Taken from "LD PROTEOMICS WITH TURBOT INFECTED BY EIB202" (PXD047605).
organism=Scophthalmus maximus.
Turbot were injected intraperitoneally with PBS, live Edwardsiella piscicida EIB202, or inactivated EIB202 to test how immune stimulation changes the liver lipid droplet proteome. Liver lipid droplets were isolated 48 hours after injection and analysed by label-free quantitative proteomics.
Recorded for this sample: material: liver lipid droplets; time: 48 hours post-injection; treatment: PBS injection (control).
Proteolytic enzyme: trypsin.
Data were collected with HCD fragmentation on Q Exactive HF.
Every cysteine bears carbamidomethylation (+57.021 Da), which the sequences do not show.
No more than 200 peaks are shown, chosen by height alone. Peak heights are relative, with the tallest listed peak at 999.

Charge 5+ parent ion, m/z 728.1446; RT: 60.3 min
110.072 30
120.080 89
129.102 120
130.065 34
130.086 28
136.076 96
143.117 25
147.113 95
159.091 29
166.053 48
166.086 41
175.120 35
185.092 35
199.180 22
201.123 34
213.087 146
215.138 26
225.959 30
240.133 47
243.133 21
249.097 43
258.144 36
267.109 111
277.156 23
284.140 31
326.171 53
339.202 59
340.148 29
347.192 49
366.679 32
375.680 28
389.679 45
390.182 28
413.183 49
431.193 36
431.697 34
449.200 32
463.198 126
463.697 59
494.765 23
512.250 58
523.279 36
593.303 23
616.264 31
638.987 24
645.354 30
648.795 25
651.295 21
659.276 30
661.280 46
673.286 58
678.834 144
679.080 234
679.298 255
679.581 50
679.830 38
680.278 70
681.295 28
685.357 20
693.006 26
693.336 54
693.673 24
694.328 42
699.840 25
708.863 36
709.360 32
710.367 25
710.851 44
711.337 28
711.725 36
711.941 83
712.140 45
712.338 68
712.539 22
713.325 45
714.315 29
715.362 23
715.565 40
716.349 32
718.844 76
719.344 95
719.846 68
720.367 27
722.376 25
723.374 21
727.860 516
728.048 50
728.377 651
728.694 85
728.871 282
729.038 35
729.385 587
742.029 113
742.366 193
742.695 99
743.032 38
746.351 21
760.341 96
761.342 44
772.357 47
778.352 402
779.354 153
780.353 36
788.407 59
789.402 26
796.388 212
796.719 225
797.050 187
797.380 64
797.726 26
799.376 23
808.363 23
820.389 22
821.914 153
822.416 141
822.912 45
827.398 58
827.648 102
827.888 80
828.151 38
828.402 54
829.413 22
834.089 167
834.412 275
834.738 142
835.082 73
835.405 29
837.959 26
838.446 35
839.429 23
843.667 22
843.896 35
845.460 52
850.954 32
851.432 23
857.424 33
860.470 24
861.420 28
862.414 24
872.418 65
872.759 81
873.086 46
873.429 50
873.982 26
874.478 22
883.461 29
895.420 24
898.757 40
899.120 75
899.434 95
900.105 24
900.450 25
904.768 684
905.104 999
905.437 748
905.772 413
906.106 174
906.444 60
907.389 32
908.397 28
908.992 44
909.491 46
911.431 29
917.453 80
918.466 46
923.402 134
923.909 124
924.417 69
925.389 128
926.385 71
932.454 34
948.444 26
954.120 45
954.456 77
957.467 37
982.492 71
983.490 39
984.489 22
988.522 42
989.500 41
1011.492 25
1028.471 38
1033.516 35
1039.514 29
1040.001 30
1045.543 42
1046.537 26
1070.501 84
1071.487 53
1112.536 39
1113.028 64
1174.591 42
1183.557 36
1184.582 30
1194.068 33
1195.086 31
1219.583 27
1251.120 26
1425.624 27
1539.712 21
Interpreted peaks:
- 905.10: y22^3+i
- 905.44: y22^3+2i
- 904.77: y22^3
- 905.77: y22^3+3i
- 778.35: b6
- 796.72: y19^3+i
- 796.39: y19^3
- 742.37: y18^3+i
- 797.05: y19^3+2i
- 834.09: y20^3
- 779.35: b6+i
- 821.91: y14^2
- 213.09: internal-PD
- 822.42: y14^2+i
- 925.39: b7
- 463.20: b7^2
- 129.10: y1-H2O
- 742.03: y18^3
- 267.11: b2
- 742.70: y18^3+2i
- 760.34: b6-H2O
- 136.08: Imm-Y
- 899.43: y8-H2O
- 147.11: y1
- 120.08: Imm-F
- 872.76: y21^3+i
- 917.45: y8
- 926.39: b7+i
- 872.42: y21^3
- 797.38: y19^3+3i
- 463.70: b7^2+i
- 788.41: y7
- 512.25: internal-PWEV
- 693.34: y17^3+i
- 326.17: internal-PDL
- 413.18: internal-PWE
- 347.19: y3
- 661.28: b5-H2O
- 873.09: y21^3+2i
- 389.68: b6^2
- 822.91: y14^2+2i
- 761.34: b6-H2O+i
- 249.10: b2-H2O
- 1174.59: y10
- 1045.54: y9
- 1112.54: y18^2
- 743.03: y18^3+3i
- 957.47: y16^2
- 523.28: y9^2
- 780.35: b6+2i
- 708.86: y12^2
- 258.14: y2-H2O
- 185.09: internal-PD-CO
- 1194.07: y19^2
- 907.39: b7-H2O
- 709.36: y12^2+i
- 284.14: internal-PW
- 110.07: Imm-H
- 340.15: b5^2
- 159.09: Imm-W
- 390.18: b6^2+i
- 908.40: b7-H2O+i
- 130.09: y1-NH3
- 1046.54: y9+i
- 215.14: internal-EI-CO
- 693.01: y17^3
- 693.67: y17^3+2i
- 277.16: internal-LY
- 243.13: internal-EI
Match: EHPWEVM[+15.9949]PDLYFYRDPEEIEKEEQALAEK, very strong, 99%
Molecular formula: C164H238N38O54S | Precursor mass error: +2.7 ppm | Share of listed intensity explained: 49% | Backbone bonds with an ion: 18 of 28 | Neutral mass: 3635.687 Da | Residues whose order the peaks leave open: E1-H2, P3-E5, R14-D15, P16-E17, E18-I19, E23-L26, A27-E28
Another precursor seems to contribute: DHINLPGIAGVNPLVGPNDDR (3+, m/z 728.38): y1 175.12, b5 593.30, y5 616.26, y6 673.29, y7 772.36, y9 982.49, b10 988.52